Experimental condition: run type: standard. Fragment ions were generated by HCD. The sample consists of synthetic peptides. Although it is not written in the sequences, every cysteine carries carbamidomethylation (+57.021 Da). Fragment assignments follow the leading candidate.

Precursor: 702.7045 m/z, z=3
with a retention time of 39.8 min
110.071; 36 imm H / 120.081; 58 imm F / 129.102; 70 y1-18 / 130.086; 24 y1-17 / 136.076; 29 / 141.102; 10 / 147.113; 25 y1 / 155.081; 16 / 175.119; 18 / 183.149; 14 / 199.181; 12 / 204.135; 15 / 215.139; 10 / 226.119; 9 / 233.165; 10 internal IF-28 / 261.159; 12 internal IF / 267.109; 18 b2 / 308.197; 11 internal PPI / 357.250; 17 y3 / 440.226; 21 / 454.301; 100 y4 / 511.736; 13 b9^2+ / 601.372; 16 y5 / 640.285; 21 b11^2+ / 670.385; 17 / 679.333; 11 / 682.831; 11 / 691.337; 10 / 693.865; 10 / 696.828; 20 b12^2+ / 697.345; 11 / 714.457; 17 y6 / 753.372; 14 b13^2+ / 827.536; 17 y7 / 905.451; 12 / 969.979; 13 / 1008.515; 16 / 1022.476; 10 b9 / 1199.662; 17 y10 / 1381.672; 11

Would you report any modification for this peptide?
No, nothing to report.

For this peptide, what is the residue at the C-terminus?
K, that is, lysine.

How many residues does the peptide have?
Number of residues: 18.

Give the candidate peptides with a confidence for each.
HENNKNGIDQEIIFPPIK [confident]

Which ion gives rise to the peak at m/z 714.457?
m/z 714.457 represents y6, namely the last 6 residues (IFPPIK), charge 1+.